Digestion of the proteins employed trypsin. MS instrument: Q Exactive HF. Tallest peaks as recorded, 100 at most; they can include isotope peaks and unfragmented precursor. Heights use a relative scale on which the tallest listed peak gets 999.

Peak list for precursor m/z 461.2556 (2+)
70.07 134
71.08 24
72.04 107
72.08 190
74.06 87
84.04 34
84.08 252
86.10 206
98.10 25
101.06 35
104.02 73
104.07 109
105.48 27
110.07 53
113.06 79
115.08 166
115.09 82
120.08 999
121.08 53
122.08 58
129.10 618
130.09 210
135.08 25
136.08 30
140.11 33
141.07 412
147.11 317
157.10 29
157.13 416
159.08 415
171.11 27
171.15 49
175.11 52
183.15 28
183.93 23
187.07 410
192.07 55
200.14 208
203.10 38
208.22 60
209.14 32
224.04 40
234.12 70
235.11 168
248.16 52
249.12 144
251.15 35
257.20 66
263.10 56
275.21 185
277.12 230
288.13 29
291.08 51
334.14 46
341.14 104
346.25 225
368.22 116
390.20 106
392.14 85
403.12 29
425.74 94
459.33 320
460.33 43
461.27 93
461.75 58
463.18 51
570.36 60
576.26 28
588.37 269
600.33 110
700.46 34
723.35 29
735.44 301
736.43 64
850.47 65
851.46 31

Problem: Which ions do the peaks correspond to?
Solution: [(147.11, "y1 +K"), (275.21, "y2 +K"), (346.25, "y3 +A"), (459.33, "y4 +L"), (588.37, "y5 +E"), (735.44, "y6 +F"), (368.22, "y6(2+)"), (850.47, "y7 +D"), (425.74, "y7(2+)"), (187.07, "b2 +AD"), (334.14, "b3 +F"), (463.18, "b4 +E"), (576.26, "b5 +L"), (129.10, "y1-H2O"), (130.09, "y1-NH3"), (257.20, "y2-H2O"), (570.36, "y5-H2O"), (159.08, "a2"), (200.14, "internal-AK"), (235.11, "internal-DF-CO"), (249.12, "internal-FE-CO"), (263.10, "internal-DF"), (277.12, "internal-FE"), (390.20, "internal-FEL"), (392.14, "internal-DFE"), (84.04, "imm(E-H2O)"), (84.08, "imm(K-NH3)"), (86.10, "imm(L/I)"), (120.08, "imm(F)"), (121.08, "imm(F) M+1"), (460.33, "y4 M+1"), (851.46, "y7 M+1")]

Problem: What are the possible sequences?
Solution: ADFELAKK
Probability correct: 0.99
Next best: none

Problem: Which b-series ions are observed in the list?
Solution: b2, b3, b4 and b5.

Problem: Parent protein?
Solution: Family 3 extracellular solute-binding protein (DFE_0799, A0A2Z6AWF3), residues 24 to 31.

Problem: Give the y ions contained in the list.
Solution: y1, y2, y3, y4, y5, y6 and y7.